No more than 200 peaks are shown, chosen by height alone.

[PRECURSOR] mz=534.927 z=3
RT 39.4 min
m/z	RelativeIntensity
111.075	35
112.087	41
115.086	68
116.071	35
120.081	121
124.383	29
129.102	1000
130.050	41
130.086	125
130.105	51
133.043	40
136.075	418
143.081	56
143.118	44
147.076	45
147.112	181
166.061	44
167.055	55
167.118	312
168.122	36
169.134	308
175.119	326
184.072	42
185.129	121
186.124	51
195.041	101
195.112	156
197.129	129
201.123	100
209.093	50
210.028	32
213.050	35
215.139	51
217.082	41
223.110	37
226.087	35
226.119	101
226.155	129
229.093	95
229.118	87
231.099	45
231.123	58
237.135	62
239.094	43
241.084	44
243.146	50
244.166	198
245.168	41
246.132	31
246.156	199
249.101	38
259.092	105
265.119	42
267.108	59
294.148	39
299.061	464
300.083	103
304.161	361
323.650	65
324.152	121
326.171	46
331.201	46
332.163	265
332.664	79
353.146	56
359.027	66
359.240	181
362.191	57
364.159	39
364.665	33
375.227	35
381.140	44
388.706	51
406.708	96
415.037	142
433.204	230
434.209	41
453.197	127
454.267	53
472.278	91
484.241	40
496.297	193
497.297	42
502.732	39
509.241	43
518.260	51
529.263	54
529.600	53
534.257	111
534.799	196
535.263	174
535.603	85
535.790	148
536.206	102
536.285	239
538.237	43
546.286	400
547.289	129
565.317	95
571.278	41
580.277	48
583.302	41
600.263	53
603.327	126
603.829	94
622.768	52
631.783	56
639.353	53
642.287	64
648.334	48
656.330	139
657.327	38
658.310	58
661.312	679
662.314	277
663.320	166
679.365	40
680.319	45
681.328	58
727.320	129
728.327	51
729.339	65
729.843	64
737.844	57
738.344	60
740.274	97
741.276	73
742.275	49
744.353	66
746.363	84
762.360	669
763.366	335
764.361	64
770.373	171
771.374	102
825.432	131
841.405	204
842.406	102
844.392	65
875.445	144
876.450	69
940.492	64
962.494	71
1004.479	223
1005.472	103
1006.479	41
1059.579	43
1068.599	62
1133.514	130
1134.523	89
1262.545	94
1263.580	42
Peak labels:
175.119	y1 +R
246.156	y2 +A
359.240	y3 +L
496.297	y4 +H
656.330	y5 +C(+57.02)
770.373	y6 +N
841.405	y7 +A
1004.479	y8 +Y
502.732	y8²⁺
1133.514	y9 +E
1262.545	y10 +E
631.783	y10²⁺
737.844	y12²⁺ +P(+15.99)V
762.360	b6
622.768	b10²⁺
744.353	b6-H2O
112.087	immonium R-NH3
133.043	immonium C(cam)
136.075	immonium Y
497.297	y4 13C
738.344	y12²⁺ 13C
763.366	b6 13C
771.374	y6 13C
842.406	y7 13C
1134.523	y9 13C
Candidate: KP(+15.99)VEEYANC(+57.02)HLAR (likely)
Measured neutral mass: 1601.759 Da

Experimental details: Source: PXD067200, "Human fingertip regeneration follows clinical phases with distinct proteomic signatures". Sample organism: Homo sapiens. Protease used: trypsin. Spectra were acquired on Q Exactive HF.